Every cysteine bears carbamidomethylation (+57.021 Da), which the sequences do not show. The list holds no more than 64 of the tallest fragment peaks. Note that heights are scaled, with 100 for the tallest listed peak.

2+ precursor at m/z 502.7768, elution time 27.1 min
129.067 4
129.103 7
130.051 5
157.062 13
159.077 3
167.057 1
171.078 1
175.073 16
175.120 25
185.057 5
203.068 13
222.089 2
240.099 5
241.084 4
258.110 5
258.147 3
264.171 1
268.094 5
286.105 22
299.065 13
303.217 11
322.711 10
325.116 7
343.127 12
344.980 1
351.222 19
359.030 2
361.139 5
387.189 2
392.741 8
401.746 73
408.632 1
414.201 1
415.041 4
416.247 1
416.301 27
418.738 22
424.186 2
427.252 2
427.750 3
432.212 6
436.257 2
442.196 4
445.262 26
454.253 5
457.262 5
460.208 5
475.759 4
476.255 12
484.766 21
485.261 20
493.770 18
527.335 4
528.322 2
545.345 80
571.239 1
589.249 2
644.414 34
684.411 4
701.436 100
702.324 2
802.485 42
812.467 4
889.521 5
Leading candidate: N[+0.9840]STGVEIKR (high, 99%)
PTMs: deamidation on N1; Formula: C41H73N13O16; Intensity explained: 76%; Bonds covered: 8 of 8; Source protein: CCR4-NOT transcription complex subunit 11 (CNOT11, Q9UKZ1); Taxon: Homo sapiens; Measured neutral mass: 1003.539 Da; Stretches of unproven order: none
Peaks accounted for: 175.12 y1; 303.22 y2; 416.30 y3; 545.35 y4; 644.41 y5; 322.71 y5++; 701.44 y6; 351.22 y6++; 802.49 y7; 401.75 y7++; 889.52 y8; 445.26 y8++; 203.07 b2; 361.14 b4; 460.21 b5; 589.25 b6; 527.34 y4-H2O; 528.32 y4-NH3; 264.17 y4-H2O++; 684.41 y6-NH3; 392.74 y7-H2O++; 436.26 y8-H2O++; 185.06 b2-H2O; 286.11 b3-H2O; 343.13 b4-H2O; 442.20 b5-H2O; 571.24 b6-H2O; 175.07 a2; 432.21 a5; 493.77 parent-H2O++; 159.08 TG internal; 258.15 TGV internal; 387.19 TGVE internal

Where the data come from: Taxon: Homo sapiens. Protein digestion was performed with trypsin. The method of fragmentation was HCD.